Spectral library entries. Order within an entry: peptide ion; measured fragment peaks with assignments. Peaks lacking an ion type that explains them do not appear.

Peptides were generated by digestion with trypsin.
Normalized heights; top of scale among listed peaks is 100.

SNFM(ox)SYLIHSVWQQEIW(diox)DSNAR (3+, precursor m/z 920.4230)
110.072	8	imm(H)
120.081	50	imm(F)
136.075	49	imm(Y)
159.091	44	imm(W)
175.119	18	y1
185.055	11	b2-NH3
202.082	100	b2
349.149	39	b3
447.230	47	y4
562.257	34	y5
566.753	9	y9-H2O 2+
763.297	32	y6-NH3
780.323	78	y6
893.407	73	y7
1022.452	71	y8
1132.532	16	y18 2+
1150.505	61	y9
1278.567	13	y10
1464.642	33	y11
ID confidence: highly likely, 90%

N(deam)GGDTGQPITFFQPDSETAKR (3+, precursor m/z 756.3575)
101.071	9	imm(Q)
120.081	18	imm(F)
145.061	3	a2
173.055	13	b2
175.119	9	y1
183.149	16	internal PI-CO
186.087	2	internal GQ
211.144	11	internal PI
217.081	6	internal DT
221.128	7	internal TF-CO
230.077	19	b3
249.123	8	internal TF
274.102	3	internal GDT
276.134	9	internal FQ
287.135	4	internal TGQ
294.181	7	internal PIT-H2O
312.191	16	internal PIT
327.093	3	b4-H2O
331.124	3	internal GGDT
345.105	14	b4
428.140	6	b5-H2O
446.152	14	b5
452.229	17	y8 2+
459.259	6	internal PITF
475.298	7	y4
485.160	6	b6-H2O
503.171	3	b6
507.254	4	y9-H2O 2+
589.787	3	y10 2+
613.219	9	b7-H2O
614.206	3	b7-NH3
631.230	11	b7
691.373	17	y6
713.849	11	y12 2+
734.386	8	internal PITFFQ
806.398	9	y7
810.409	4	y14-NH3 2+
810.910	6	y14-NH3 2+ isotope
818.919	44	y14 2+
873.943	6	y15-H2O 2+
903.452	100	y8
1014.485	8	y9-NH3
1031.512	18	y9
1178.581	18	y10
1236.551	2	b12
1325.641	8	y11
1426.700	12	y12
ID confidence: almost certain, 99%

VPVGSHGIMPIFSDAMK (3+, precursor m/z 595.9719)
104.053	24	imm(M)
110.071	25	imm(H)
120.081	88	imm(F)
129.102	56	y1-H2O
130.086	26	y1-NH3
143.117	15	internal GI-CO
147.112	49	y1
169.133	41	a2
171.112	16	internal GI
183.149	72	internal PI-CO
197.128	36	b2
211.144	31	internal PI
274.103	11	internal SDA
278.152	16	y2
317.668	17	b7 2+
349.189	21	y3
374.209	14	b8 2+
454.730	22	y8 2+
464.217	13	y4
478.239	11	internal PVGSH
535.260	40	internal PVGSHG
551.247	37	y5
560.269	17	internal PIFSD
631.305	17	internal PIFSDA
634.329	31	b7
698.315	98	y6
747.413	30	b8
811.397	23	y7
843.918	12	y16 2+
878.444	23	b9
908.451	100	y8
1039.491	20	y9
1209.597	14	y11
ID confidence: almost certain, 99%

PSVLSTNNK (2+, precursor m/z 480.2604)
129.102	50	y1-H2O
130.086	14	y1-NH3
147.113	26	y1
157.097	61	a2
159.113	6	internal SV-CO
167.081	51	b2-H2O
173.128	26	internal LS-CO
185.092	91	b2
187.108	8	internal SV
201.123	7	internal LS
244.129	6	y2-NH3
256.165	5	a3
261.155	22	y2
266.150	57	b3-H2O
284.160	50	b3
358.172	7	y3-NH3
375.199	25	y3
459.218	5	y4-NH3
476.247	26	y4
546.251	8	y5-NH3
563.277	81	y5
658.347	5	y6-H2O
676.362	100	y6
775.428	50	y7
844.448	5	y8-H2O
845.435	7	y8-NH3
862.460	82	y8
ID confidence: almost certain, 99%

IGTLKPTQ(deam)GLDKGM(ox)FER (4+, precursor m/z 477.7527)
102.055	9	imm(E)
120.081	78	imm(F)
143.118	20	a2
171.113	24	b2
175.119	29	y1
254.150	20	b3-H2O
502.760	8	y9-CH4SO 2+
534.760	19	y9 2+
591.288	25	y5-CH4SO
598.971	24	y16 3+
649.805	8	y11 2+
655.288	40	y5
666.332	56	y12-CH4SO 2+
698.330	100	y12 2+
719.383	10	y6-CH4SO
730.379	10	y13-CH4SO 2+
762.379	23	y13 2+
783.380	8	y6
834.406	9	y7-CH4SO
898.407	8	y7
ID confidence: highly likely, 95%